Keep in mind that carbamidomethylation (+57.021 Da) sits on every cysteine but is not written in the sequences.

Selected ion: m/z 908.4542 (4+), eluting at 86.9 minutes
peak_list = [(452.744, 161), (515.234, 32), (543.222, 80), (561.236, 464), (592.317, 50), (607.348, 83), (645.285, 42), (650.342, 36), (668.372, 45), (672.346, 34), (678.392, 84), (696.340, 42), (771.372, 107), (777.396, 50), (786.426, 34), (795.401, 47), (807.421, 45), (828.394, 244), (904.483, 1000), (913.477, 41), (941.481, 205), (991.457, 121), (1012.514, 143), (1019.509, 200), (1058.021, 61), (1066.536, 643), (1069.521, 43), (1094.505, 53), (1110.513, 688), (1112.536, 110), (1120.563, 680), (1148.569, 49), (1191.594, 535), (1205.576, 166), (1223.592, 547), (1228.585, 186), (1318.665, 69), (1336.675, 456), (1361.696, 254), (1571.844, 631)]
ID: VAGNGPLGEAEDLLYPGGSFDPLGLATDPEAFAELK 0.90
Modifications: none
Formula: C164H248N38O55
Calculated monoisotopic mass: 3629.7777 Da
Mass error: +2.7 ppm
Bond coverage: 15 of 35
Neutral mass: 3629.788 Da
Fragment matches: y5 607.348; y6 678.392; y7 807.421; y8 904.483; y8++ 452.744; y9 1019.509; y10 1120.563; y11 1191.594; y13 1361.696; y15 1571.844; y15++ 786.426; y21++ 1066.536; y25++ 1318.665; b9 795.401; b12 1110.513; b13 1223.592; b14 1336.675; y13-H2O++ 672.346; y21-NH3++ 1058.021; b7-NH3 592.317; b9-H2O 777.396; b13-H2O 1205.576; internal PGGSFD 561.236

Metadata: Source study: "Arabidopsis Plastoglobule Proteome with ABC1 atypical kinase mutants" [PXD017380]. The origin of the sample is Arabidopsis thaliana. Conditions of this sample: strain: Col-0; time: 2.5 weeks growth; medium: soil, 16 hour photoperiod. Proteins were proteolysed with trypsin. Measured on Q Exactive.